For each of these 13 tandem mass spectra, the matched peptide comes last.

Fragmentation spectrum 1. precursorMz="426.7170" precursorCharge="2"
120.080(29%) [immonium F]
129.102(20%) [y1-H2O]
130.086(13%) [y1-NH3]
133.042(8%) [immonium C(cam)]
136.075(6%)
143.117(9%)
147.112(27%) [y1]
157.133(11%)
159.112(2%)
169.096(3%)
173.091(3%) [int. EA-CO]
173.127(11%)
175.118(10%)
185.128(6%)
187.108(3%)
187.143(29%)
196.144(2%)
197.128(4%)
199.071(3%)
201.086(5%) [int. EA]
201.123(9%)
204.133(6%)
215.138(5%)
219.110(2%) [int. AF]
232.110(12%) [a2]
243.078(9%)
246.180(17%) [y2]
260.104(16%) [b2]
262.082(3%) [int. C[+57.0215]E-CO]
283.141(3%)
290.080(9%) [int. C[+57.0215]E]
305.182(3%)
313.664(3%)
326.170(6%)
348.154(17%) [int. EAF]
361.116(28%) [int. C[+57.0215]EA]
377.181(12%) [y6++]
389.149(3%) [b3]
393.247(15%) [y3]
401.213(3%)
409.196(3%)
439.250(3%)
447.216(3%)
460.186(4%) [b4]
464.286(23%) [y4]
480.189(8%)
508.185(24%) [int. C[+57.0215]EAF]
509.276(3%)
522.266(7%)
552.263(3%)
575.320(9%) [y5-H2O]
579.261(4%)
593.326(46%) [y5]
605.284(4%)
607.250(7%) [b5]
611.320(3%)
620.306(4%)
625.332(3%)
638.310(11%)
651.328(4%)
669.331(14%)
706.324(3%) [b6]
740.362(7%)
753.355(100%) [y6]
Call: VC[+57.0215]EAFVK (99%)
Error: -2.0 ppm
Organism: Caenorhabditis elegans

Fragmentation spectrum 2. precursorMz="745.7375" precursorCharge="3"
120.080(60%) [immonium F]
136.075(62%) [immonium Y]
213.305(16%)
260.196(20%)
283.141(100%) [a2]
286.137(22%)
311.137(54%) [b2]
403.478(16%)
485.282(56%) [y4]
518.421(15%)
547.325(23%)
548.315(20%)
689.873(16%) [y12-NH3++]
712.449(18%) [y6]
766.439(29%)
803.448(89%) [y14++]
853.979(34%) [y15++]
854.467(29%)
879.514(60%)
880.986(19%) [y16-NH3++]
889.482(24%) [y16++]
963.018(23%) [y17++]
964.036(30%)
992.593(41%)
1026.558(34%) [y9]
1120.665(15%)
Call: YFFATPLQQLAQDKVPNVR (90%)
Error: +2.6 ppm
Organism: Caenorhabditis elegans

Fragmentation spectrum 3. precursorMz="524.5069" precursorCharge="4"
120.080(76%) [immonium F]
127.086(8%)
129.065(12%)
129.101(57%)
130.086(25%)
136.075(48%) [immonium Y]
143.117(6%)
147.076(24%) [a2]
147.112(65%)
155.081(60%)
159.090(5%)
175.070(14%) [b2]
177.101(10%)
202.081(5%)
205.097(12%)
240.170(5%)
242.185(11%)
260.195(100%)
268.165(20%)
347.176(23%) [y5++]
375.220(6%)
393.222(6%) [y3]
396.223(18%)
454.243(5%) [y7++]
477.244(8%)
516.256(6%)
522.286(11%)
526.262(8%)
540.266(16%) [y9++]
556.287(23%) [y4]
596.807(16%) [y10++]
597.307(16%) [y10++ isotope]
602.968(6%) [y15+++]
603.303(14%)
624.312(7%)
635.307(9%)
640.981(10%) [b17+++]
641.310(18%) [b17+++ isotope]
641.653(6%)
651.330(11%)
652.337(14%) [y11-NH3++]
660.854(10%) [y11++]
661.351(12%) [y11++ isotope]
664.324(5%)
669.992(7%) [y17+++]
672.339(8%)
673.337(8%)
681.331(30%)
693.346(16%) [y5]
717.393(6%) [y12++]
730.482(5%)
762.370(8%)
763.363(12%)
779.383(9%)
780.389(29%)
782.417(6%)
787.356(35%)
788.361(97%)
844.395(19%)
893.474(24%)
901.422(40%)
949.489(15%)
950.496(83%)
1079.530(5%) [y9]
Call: SSNDEELKLGDTLHYFAR (99%)
Error: -1.6 ppm
Organism: Caenorhabditis elegans

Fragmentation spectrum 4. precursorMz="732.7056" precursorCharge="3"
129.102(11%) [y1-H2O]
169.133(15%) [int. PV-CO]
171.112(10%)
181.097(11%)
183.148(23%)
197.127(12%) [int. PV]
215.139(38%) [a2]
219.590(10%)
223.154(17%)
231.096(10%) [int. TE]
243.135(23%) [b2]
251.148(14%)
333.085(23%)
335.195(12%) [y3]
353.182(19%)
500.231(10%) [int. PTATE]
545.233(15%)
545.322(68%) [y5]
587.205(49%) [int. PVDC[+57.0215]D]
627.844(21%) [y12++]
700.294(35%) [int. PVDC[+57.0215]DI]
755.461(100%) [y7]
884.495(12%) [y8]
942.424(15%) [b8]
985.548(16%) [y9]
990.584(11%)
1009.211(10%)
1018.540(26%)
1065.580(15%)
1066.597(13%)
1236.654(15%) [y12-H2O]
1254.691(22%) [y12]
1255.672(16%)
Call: ELPVDC[+57.0215]DIPTATEPLPISTK (90%)
Error: -3.7 ppm
Organism: Caenorhabditis elegans

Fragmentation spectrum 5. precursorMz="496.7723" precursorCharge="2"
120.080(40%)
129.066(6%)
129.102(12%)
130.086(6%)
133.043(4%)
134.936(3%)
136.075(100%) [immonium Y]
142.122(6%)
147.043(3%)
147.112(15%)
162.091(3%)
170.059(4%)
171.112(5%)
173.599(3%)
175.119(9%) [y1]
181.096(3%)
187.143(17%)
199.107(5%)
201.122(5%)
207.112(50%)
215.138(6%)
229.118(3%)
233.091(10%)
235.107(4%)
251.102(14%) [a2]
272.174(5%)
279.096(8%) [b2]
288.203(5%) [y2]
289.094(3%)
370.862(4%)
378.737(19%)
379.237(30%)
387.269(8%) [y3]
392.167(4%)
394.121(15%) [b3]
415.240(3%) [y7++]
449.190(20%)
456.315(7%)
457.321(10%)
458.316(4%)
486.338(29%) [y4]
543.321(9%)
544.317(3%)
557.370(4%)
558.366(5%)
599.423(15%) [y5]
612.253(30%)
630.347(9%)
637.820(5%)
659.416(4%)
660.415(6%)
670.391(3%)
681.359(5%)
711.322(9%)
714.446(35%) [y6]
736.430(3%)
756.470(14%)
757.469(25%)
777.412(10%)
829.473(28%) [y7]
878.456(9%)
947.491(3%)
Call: YDDIVVIR (99%)
Error: -3.8 ppm
Organism: Caenorhabditis elegans

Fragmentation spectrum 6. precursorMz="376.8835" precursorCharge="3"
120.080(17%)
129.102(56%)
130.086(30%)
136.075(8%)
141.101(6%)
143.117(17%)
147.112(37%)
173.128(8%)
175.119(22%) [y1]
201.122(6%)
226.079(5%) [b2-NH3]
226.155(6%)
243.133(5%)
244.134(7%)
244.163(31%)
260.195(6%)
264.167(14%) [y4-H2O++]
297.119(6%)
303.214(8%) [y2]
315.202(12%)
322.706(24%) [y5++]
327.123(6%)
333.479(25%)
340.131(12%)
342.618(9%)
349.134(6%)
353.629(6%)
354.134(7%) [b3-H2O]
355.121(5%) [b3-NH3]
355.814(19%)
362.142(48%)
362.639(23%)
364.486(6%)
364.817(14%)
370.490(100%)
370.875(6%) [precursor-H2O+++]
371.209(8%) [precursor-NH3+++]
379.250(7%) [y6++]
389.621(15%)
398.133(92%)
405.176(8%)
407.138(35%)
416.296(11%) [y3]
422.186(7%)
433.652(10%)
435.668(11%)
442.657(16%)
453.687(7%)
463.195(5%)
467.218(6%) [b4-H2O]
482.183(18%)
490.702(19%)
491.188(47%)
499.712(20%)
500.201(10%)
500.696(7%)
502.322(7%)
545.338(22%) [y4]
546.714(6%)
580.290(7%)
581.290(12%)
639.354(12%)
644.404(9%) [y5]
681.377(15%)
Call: QNELVELKR (90%)
Error: -1.1 ppm
Organism: Caenorhabditis elegans

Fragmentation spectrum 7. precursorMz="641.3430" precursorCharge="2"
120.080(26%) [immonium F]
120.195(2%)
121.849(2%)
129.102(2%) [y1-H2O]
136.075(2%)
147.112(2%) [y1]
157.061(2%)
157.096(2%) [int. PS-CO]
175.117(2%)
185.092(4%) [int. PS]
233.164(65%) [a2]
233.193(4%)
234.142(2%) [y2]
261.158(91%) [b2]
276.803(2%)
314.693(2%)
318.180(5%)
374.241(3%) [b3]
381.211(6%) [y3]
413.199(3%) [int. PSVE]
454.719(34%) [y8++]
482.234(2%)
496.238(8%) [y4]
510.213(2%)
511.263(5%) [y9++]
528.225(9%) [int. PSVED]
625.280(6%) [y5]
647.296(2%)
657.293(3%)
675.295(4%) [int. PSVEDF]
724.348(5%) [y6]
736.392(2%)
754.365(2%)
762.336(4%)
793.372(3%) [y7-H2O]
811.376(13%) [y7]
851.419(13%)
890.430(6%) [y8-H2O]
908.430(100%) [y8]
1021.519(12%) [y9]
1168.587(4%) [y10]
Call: IFIPSVEDFSK (99%)
Error: +4.8 ppm
Organism: Caenorhabditis elegans

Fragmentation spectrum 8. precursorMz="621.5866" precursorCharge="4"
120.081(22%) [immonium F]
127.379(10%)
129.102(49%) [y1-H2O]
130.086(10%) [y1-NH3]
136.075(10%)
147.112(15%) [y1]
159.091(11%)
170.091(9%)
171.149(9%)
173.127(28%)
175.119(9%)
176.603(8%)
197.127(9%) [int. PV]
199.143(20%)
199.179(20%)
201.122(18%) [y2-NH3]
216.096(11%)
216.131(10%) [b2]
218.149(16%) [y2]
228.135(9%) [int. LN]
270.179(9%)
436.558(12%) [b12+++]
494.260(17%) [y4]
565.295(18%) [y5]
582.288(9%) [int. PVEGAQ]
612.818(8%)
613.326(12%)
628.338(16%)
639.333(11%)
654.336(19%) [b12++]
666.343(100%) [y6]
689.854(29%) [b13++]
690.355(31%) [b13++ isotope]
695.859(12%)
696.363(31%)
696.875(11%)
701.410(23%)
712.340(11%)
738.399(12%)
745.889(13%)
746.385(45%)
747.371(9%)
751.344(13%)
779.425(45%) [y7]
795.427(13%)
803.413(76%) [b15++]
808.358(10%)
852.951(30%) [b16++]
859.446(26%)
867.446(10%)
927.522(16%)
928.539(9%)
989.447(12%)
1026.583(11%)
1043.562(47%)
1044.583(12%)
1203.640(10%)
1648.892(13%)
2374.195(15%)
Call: SKPVEGAQRPQEALNVITAFEAK (99%)
Error: -0.3 ppm
Organism: Caenorhabditis elegans

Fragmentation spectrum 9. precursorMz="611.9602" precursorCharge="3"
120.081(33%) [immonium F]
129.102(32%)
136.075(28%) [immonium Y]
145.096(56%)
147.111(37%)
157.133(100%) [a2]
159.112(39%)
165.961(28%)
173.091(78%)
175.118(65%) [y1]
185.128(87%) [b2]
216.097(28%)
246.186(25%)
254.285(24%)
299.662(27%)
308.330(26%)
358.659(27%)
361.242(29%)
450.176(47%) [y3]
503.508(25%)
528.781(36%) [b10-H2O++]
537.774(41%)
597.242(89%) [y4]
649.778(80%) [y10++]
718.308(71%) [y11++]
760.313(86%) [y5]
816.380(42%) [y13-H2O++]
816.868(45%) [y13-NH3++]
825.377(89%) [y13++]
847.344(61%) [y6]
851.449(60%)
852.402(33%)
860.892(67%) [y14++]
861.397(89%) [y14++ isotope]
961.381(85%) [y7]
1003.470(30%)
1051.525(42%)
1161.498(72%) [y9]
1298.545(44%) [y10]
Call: IALTHHSLNSYFC[+57.0215]DR (99%)
Error: -2.2 ppm
Organism: Caenorhabditis elegans

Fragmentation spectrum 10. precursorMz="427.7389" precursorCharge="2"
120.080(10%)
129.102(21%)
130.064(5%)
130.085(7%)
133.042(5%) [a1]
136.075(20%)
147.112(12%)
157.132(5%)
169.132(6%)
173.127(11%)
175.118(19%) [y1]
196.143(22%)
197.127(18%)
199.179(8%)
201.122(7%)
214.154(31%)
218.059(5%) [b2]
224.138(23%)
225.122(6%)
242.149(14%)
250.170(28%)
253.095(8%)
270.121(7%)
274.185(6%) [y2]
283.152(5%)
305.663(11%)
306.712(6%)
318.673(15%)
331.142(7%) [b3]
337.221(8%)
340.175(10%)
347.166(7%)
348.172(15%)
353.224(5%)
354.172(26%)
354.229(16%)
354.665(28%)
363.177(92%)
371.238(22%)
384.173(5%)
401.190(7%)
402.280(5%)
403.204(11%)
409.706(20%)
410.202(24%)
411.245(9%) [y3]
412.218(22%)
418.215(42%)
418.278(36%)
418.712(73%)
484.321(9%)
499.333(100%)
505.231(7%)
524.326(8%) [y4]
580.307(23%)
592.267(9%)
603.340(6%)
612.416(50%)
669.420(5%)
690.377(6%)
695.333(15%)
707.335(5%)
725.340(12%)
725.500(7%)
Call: C[+57.0215]GLIHVR (90%)
Error: +4.7 ppm
Organism: Caenorhabditis elegans

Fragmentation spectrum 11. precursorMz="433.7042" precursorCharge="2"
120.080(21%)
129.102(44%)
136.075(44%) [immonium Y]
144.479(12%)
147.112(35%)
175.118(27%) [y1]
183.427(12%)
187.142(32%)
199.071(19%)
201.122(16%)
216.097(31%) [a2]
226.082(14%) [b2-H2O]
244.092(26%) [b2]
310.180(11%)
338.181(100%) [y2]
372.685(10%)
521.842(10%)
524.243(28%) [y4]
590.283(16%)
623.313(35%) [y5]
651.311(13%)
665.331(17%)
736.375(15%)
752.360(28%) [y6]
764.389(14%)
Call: NEVADYR (98%)
Error: +1.0 ppm
Organism: Caenorhabditis elegans

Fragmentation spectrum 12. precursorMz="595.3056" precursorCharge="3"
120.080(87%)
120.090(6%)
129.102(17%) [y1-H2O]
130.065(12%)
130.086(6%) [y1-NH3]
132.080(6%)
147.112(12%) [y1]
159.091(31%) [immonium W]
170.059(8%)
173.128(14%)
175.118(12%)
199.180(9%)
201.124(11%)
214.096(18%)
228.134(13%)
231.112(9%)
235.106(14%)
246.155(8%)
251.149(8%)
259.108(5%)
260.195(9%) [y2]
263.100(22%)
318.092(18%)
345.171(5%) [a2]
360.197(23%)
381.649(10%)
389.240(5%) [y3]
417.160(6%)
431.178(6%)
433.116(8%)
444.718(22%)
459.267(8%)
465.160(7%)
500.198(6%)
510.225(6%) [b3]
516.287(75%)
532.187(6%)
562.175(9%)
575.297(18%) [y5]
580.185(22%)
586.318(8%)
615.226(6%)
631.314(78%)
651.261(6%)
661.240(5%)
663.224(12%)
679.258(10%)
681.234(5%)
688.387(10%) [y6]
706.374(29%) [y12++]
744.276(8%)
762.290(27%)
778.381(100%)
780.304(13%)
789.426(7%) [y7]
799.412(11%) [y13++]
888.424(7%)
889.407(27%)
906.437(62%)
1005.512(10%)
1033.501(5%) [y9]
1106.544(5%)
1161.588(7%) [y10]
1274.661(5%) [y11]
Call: WWHLKDETLGEELK (99%)
Error: +0.5 ppm
Organism: Caenorhabditis elegans

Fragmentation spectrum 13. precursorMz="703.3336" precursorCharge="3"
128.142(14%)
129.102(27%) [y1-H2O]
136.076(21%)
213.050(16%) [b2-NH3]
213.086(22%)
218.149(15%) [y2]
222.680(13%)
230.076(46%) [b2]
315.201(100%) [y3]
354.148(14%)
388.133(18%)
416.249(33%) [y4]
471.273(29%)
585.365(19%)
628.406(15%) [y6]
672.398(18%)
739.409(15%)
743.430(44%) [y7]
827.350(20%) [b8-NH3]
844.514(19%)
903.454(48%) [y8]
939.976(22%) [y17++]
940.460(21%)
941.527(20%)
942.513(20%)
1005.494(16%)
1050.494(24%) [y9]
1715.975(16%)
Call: DNSGNKLDLTM[+15.9949]C[+57.0215]DLVTPAK (90%)
Error: -6.4 ppm
Organism: Caenorhabditis elegans

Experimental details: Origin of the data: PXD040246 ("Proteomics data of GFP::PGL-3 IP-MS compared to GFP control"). Taxon: Caenorhabditis elegans. Recorded for this sample: material: embryos; treatment: heat stress (26 °C); extract: GFP-Trap immunoprecipitation. The enzyme used for digestion was trypsin. Instrument: Orbitrap Exploris 480, HCD.